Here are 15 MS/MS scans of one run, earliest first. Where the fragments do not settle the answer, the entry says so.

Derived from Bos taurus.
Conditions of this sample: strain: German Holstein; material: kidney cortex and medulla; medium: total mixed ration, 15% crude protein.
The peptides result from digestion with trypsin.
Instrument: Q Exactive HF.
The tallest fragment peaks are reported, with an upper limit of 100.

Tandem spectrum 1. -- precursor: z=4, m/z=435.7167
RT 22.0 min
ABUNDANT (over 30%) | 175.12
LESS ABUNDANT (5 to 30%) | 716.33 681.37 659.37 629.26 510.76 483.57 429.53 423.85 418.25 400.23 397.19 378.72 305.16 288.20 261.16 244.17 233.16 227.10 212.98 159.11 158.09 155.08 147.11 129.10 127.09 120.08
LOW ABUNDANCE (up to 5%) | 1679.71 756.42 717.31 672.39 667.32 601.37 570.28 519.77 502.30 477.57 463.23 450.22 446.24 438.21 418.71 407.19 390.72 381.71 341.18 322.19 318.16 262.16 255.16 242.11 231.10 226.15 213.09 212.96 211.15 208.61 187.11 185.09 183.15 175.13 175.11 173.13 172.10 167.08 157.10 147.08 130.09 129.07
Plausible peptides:
1) VSSPETTEEVGDHKPK, 90%
Formula: C73H118N20O29; Precursor mass error: +0.2 ppm; Explained intensity: 16%; Protein match: Na(+)/H(+) exchange regulatory cofactor NHE-RF3 (PDZK1, Q3T0X8); Precursor neutral mass: 1738.838 Da
Explained peaks: 147.11 y1+, 244.17 y2+, 255.16 y4++, 681.37 y6+, 341.18 y6++, 390.72 y7++, 519.77 y9++, 570.28 y10++, 187.11 b2+, 129.10 y1-H2O+, 130.09 y1-NH3+, 226.15 y2-H2O+, 381.71 y7-H2O++, 446.24 y8-H2O++, 510.76 y9-H2O++, 159.11 a2+

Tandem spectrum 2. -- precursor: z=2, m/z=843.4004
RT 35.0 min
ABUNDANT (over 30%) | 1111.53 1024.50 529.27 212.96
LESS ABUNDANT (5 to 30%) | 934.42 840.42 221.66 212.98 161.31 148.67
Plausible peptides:
1) LSASSESPSPE[Methyl]APAADR, 35%
Precursor neutral mass: 1684.786 Da
Explained peaks: 529.27 y5+, 840.42 y8+, 1024.50 y10+, 1111.53 y11+

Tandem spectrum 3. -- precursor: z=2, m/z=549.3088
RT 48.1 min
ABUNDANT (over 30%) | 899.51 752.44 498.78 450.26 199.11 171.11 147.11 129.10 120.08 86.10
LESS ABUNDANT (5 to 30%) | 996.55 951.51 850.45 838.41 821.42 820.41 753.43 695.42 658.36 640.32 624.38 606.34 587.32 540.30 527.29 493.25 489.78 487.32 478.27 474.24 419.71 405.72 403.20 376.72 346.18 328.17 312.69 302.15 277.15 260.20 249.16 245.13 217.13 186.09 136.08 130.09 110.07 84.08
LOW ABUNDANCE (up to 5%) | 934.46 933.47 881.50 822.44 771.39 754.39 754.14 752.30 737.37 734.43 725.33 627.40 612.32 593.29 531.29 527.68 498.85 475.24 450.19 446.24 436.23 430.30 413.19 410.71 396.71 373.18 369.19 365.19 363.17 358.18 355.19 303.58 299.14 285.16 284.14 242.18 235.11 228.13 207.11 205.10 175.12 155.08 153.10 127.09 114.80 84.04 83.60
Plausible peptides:
1) TPFGAHGGLLK, 75%
Precursor neutral mass: 1096.603 Da
Explained peaks: 147.11 y1+, 260.20 y2+, 430.30 y4+, 487.32 y5+, 624.38 y6+, 312.69 y6++, 695.42 y7+, 752.44 y8+, 376.72 y8++, 899.51 y9+, 450.26 y9++, 996.55 y10+, 498.78 y10++, 199.11 b2+, 346.18 b3+, 403.20 b4+, 725.33 b8+, 363.17 b8++, 838.41 b9+, 419.71 b9++, 951.51 b10+, 129.10 y1-H2O+, 130.09 y1-NH3+, 242.18 y2-H2O+, 328.17 b3-H2O+, 593.29 b6-H2O+, 820.41 b9-H2O+, 410.71 b9-H2O++, 171.11 a2+, 540.30 p-H2O++, 205.10 internal FG, 217.13 internal PF-CO, 228.13 internal GGL, 245.13 internal PF, 302.15 internal PFG, 365.19 internal HGGL, 373.18 internal PFGA, 413.19 internal FGAH, 84.08 imm K-NH3, 86.10 imm L/I, 110.07 imm H, 120.08 imm F

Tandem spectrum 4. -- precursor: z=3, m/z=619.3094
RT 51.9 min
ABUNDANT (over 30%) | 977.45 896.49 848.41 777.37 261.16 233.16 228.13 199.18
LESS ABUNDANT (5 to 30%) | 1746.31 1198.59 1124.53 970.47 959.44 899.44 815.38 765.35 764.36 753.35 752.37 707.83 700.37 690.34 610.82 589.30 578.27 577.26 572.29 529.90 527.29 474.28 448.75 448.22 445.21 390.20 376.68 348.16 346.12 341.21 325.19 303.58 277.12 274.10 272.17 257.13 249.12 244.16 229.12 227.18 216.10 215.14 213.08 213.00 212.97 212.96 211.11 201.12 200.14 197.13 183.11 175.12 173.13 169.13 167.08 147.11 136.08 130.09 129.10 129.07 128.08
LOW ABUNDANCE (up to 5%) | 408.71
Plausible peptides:
1) LITNSEEVAFYN[Deamidated]GNKR, 99%
Formula: C81H126N22O28; Precursor mass error: -2.6 ppm; Explained intensity: 19%; Protein match: ATP binding cassette subfamily D member 3 (ABCD3, A0A3Q1LG95); Precursor neutral mass: 1854.906 Da
Explained peaks: 175.12 y1+, 474.28 y4+, 589.30 y5+, 752.37 y6+, 376.68 y6++, 899.44 y7+, 970.47 y8+, 1198.59 y10+, 707.83 y12++, 815.38 y14++, 227.18 b2+, 199.18 a2+, 136.08 imm Y

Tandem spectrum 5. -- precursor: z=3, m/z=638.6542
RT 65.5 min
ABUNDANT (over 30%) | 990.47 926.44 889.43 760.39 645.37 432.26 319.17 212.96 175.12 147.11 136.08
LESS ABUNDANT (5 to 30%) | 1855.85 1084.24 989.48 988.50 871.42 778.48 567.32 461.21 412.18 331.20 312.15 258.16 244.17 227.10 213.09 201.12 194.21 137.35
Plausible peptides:
1) IGPEGLETEVEN[Deamidated]GGVLGSR, 90%
Formula: C80H132N22O32; Precursor mass error: +1.6 ppm; Explained intensity: 50%; Protein match: Pyruvate kinase (PKLR, A0AAA9SCU3); Precursor neutral mass: 1912.941 Da
Explained peaks: 175.12 y1+, 319.17 y3+, 432.26 y4+, 645.37 y7+, 760.39 y8+, 889.43 y9+, 988.50 y10+, 567.32 b6+, 926.44 b9+, 871.42 y9-H2O+, 227.10 internal PE

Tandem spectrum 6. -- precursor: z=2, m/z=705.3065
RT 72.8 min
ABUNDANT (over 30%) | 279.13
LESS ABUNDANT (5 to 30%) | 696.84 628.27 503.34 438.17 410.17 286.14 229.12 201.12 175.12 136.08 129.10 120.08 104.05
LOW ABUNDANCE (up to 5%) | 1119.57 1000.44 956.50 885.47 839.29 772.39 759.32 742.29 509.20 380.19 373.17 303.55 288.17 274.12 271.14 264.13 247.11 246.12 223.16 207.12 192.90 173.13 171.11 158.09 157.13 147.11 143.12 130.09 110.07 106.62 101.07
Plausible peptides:
1) DLGSPEMGNVMPY, 70%
Precursor neutral mass: 1408.598 Da
Explained peaks: 279.13 y2+, 410.17 y3+, 229.12 b2+, 286.14 b3+, 373.17 b4+, 1000.44 b10+, 201.12 a2+, 143.12 internal LG-CO, 171.11 internal LG, 271.14 internal GNV, 628.27 internal PEMGNV, 104.05 imm M, 136.08 imm Y

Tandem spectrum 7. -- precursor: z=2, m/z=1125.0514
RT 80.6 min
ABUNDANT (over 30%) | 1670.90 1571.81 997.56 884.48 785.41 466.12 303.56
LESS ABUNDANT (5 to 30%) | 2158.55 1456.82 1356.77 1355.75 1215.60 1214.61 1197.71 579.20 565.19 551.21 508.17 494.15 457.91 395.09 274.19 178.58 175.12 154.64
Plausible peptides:
1) GGC[Trioxidation]EAIVDTGTSLIVGPVEEVR, 85%
Formula: C93H157N25O37S; Precursor mass error: -0.5 ppm; Explained intensity: 72%; Precursor neutral mass: 2248.088 Da
Explained peaks: 175.12 y1+, 274.19 y2+, 785.41 y7+, 884.48 y8+, 997.56 y9+, 1197.71 y11+, 1355.75 y13+, 1456.82 y14+, 1571.81 y15+, 1670.90 y16+, 395.09 b4+, 466.12 b5+, 579.20 b6+, 551.21 a6+

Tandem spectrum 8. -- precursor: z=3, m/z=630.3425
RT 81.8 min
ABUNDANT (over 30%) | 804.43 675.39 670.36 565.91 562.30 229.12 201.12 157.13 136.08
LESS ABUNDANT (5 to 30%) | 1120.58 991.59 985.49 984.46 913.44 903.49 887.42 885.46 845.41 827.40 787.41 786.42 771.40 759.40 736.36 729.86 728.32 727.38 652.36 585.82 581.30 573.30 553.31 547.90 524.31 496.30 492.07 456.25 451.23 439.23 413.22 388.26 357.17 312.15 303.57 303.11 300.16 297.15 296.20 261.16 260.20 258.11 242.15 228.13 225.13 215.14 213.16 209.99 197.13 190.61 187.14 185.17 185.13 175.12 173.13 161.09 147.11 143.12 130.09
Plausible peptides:
1) ITVVQEVDTVEIC[Propionamide]GALK at M+1, 99%
Formula: C82H142N20O28S; Explained intensity: 39%; Protein match: Glycerol-3-phosphate dehydrogenase [NAD(+)], cytoplasmic (GPD1, Q5EA88); Precursor neutral mass: 1888.006 Da (M+1 peak)
Explained peaks: 147.11 y1+, 260.20 y2+, 388.26 y4+, 562.30 y5+, 675.39 y6+, 804.43 y7+, 903.49 y8+, 215.14 b2+, 130.09 y1-NH3+, 786.42 y7-H2O+, 787.41 y7-NH3+, 729.86 y13-NH3++, 197.13 b2-H2O+, 296.20 b3-H2O+, 524.31 b5-NH3+, 652.36 b6-H2O+, 187.14 a2+, 242.15 internal GAL, 303.11 internal C[Propionamide]GA, 357.17 internal VQE, 456.25 internal VVQE

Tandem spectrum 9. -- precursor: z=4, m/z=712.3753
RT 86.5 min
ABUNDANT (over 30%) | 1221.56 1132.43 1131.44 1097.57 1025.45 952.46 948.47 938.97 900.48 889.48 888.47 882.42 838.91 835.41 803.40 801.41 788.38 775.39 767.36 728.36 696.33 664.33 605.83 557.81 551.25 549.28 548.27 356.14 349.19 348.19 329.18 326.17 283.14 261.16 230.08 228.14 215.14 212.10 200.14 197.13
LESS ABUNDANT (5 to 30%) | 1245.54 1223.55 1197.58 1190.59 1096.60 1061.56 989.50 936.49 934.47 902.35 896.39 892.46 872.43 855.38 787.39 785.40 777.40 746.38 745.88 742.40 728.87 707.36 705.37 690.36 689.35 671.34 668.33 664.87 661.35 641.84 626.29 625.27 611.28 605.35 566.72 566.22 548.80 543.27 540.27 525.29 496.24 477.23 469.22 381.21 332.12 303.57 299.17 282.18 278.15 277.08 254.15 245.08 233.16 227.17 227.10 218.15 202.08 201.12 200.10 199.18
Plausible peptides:
1) LPIFDSQVITINPALPVEEAAEDYAK at M+3, 85%
Formula: C130H203N29O42; Explained intensity: 20%; Protein match: 6-phosphogluconolactonase (PGLS, Q2TBQ8); Precursor neutral mass: 2845.472 Da (M+3 peak)
Explained peaks: 218.15 y2+, 381.21 y3+, 496.24 y4+, 625.27 y5+, 696.33 y6+, 767.36 y7+, 896.39 y8+, 1025.45 y9+, 1221.56 y11+, 611.28 y11++, 801.41 b7+, 900.48 b8+, 200.14 y2-H2O+, 201.12 y2-NH3+, 1096.60 b10-H2O+, 1097.57 b10-NH3+, 707.36 p-NH3++++

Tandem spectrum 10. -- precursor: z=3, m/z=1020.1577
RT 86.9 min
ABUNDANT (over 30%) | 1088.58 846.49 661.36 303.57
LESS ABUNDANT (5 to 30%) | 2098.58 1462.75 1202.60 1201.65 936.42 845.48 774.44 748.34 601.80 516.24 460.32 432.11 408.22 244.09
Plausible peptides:
1) VFLESM[Oxidation]N[Deamidated]VGSSEQAVEMLNEALPFIER at M+2, 30%
2) VFLESM[Oxidation]NVGSSEQAVEMLNEALPFIER at M+3, 15%
3) VFLESM[Oxidation]NVGSSEQ[Deamidated]AVEMLNEALPFIER at M+2, 10%
4) VFLESMNVGSSEQAVEM[Oxidation]LNEALPFIER at M+3, 5%
Precursor neutral mass: 3057.451 Da (M+2 peak)
Explained peaks (top candidate): 661.36 y5+, 774.44 y6+, 845.48 y7+, 1201.65 y10+, 244.09 internal NE, 846.49 y7+ isotope

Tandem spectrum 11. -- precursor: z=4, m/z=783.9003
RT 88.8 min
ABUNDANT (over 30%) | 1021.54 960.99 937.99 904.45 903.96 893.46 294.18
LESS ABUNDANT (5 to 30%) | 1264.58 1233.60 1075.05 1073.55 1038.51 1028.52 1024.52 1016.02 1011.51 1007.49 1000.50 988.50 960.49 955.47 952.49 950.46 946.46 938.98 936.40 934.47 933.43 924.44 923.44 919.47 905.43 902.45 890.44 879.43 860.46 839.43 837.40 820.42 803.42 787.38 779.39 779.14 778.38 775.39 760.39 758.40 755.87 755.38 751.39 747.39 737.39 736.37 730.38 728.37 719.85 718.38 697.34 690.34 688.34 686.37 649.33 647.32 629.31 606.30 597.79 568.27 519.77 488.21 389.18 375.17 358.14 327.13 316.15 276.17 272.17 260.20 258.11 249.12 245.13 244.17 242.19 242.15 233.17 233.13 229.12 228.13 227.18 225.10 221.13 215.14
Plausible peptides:
1) NPYSHKENLQLNQETEAIKEELLDFK at M+2, 90%
Formula: C138H216N36O47; Explained intensity: 37%; Protein match: N-acetyltaurine hydrolase (PTER, A6QLJ8); Precursor neutral mass: 3131.572 Da (M+2 peak)
Explained peaks: 294.18 y2+, 893.46 y7+, 1021.54 y8+, 718.38 y12++, 903.96 y15++, 960.49 y16++, 1024.52 y17++, 919.47 y23+++, 375.17 b3+, 606.30 b10++, 719.85 b12++, 946.46 b24+++, 276.17 y2-H2O+, 747.39 y6-NH3+, 1016.02 y17-NH3++, 358.14 b3-NH3+, 597.79 b10-NH3++, 775.39 b13-NH3++, 779.14 p-NH3++++, 779.39 p-NH3++++ isotope, 904.45 y15++ isotope, 960.99 y16++ isotope

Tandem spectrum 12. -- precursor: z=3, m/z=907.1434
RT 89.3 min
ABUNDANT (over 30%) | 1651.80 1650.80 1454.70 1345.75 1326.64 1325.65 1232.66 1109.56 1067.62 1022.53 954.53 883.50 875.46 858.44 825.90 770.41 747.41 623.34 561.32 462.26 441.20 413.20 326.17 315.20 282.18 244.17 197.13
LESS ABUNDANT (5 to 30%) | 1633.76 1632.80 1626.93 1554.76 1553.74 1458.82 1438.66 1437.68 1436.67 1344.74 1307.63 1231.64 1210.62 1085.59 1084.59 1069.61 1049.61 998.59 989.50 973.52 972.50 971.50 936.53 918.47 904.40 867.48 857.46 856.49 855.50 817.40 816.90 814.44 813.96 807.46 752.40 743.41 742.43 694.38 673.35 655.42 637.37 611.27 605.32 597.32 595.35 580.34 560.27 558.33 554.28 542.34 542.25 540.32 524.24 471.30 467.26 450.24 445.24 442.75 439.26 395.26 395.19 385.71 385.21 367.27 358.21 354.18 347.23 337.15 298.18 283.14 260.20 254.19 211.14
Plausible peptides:
1) LAPLDSPIFLPVEDTSFQWVDSLK at M+2, 98%
Formula: C128H193N27O38; Explained intensity: 56%; Protein match: Fatty acid synthase (FASN, Q71SP7); Precursor neutral mass: 2718.408 Da (M+2 peak)
Explained peaks: 260.20 y2+, 347.23 y3+, 462.26 y4+, 561.32 y5+, 747.41 y6+, 875.46 y7+, 1022.53 y8+, 1109.56 y9+, 1210.62 y10+, 1325.65 y11+, 1454.70 y12+, 1553.74 y13+, 1650.80 y14+, 825.90 y14++, 282.18 b3+, 395.26 b4+, 597.32 b6+, 694.38 b7+, 807.46 b8+, 954.53 b9+, 1067.62 b10+, 857.46 y7-H2O+, 858.44 y7-NH3+, 1307.63 y11-H2O+, 1436.67 y12-H2O+, 1437.68 y12-NH3+, 1632.80 y14-H2O+, 1633.76 y14-NH3+, 816.90 y14-H2O++, 817.40 y14-NH3++, 936.53 b9-H2O+, 1049.61 b10-H2O+, 254.19 a3+, 367.27 a4+, 298.18 internal SPI, 326.17 internal PLD, 358.21 internal PIF, 413.20 internal PLDS, 441.20 internal PVED, 445.24 internal SPIF, 471.30 internal PIFL, 542.25 internal PVEDT, 623.34 internal PLDSPI, 1651.80 y14+ isotope

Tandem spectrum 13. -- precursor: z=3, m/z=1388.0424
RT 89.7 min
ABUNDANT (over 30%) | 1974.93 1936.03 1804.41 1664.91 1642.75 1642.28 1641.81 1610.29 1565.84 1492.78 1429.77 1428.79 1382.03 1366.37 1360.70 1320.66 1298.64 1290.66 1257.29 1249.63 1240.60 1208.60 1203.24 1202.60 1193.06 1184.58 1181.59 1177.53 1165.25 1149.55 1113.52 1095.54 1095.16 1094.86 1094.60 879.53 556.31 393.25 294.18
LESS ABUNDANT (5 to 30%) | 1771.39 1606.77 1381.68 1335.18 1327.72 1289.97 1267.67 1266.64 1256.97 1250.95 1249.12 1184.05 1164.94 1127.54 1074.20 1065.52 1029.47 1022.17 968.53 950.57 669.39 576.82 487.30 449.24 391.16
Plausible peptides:
1) VM[Oxidation]DRPGNYVEPTIVTGLDHDASIVHTETFAPILYVFK at M+1, 50%
2) VMDRP[Oxidation]GNYVEPTIVTGLDHDASIVHTETFAPILYVFK at M+1, 40%
Same sequence; the site is what is uncertain.
Protein match: Alpha-aminoadipic semialdehyde dehydrogenase (ALDH7A1, Q2KJC9); Precursor neutral mass: 4161.105 Da (M+1 peak)
Explained peaks (top candidate): 294.18 y2+, 393.25 y3+, 556.31 y4+, 669.39 y5+, 879.53 y7+, 950.57 y8+, 1327.72 y11+, 1428.79 y12+, 1565.84 y13+, 1664.91 y14+, 1936.03 y17+, 968.53 y17++, 1492.78 y27++, 1177.53 b10+, 1113.52 b20++, 1249.12 b23++, 1298.64 b24++, 1641.81 b30++, 1184.05 b22-NH3++, 1240.60 b23-NH3++, 1366.37 p-CH4SO+++, 1381.68 p-H2O+++, 1382.03 p-NH3+++, 1249.63 b23++ isotope

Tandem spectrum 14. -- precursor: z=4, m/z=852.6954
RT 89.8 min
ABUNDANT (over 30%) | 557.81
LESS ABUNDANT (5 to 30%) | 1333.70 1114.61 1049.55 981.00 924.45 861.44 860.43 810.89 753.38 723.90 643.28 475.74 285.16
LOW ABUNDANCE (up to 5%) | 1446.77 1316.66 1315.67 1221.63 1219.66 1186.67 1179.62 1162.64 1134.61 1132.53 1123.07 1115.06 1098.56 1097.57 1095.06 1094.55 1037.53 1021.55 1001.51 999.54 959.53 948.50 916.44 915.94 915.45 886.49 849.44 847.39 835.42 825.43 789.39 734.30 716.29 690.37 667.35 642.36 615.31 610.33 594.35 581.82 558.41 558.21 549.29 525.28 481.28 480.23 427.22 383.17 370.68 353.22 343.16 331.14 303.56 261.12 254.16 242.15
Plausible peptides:
1) YPPGPMPLPVLGNLLQVDFEDPRPSFNQLR at M+1, 70%
2) PYPGPMPLPVLGNLLQVDFEDPRPSFNQLR at M+1, 15%
Two adjacent residues could be the other way round.
Precursor neutral mass: 3406.752 Da (M+1 peak)
Explained peaks (top candidate): 1114.61 y9+, 557.81 y9++, 753.38 y12++, 810.89 y13++, 860.43 y14++, 924.45 y15++, 981.00 y16++, 1037.53 y17++, 1123.07 y19++, 1179.62 y20++, 261.12 b2+, 1049.55 b10+, 1162.64 b11+, 1219.66 b12+, 1333.70 b13+, 1446.77 b14+, 999.54 y8-H2O+, 1097.57 y9-NH3+, 549.29 y9-NH3++, 915.45 y15-H2O++, 915.94 y15-NH3++, 835.42 b8-H2O+, 1316.66 b13-NH3+, 1021.55 a10+, 242.15 internal LQ, 254.16 internal PR, 285.16 internal LGN, 343.16 internal QVD, 480.23 internal PPGPM, 481.28 internal PVLGN, 916.44 y15-NH3++ isotope

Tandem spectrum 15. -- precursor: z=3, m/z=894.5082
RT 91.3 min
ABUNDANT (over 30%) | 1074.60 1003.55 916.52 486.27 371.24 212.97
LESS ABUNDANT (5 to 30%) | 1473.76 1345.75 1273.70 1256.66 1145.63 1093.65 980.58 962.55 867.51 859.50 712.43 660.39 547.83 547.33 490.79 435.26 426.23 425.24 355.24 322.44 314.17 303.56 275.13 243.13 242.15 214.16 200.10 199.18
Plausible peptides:
1) QLLSPGTAVILLEAQAASGFLLDPVR at M+2, 99%
Formula: C122H203N31O36; Explained intensity: 76%; Protein match: Plectin (PLEC, A0A3Q1MRS3); Precursor neutral mass: 2680.503 Da (M+2 peak)
Explained peaks: 371.24 y3+, 486.27 y4+, 712.43 y6+, 859.50 y7+, 916.52 y8+, 1003.55 y9+, 1074.60 y10+, 1145.63 y11+, 1273.70 y12+, 1473.76 y14+, 242.15 b2+, 355.24 b3+, 867.51 b9+, 980.58 b10+, 1093.65 b11+, 1256.66 y12-NH3+, 425.24 b4-NH3+, 214.16 a2+, 200.10 internal AQ, 243.13 internal LE, 314.17 internal LEA, 426.23 internal PGTAV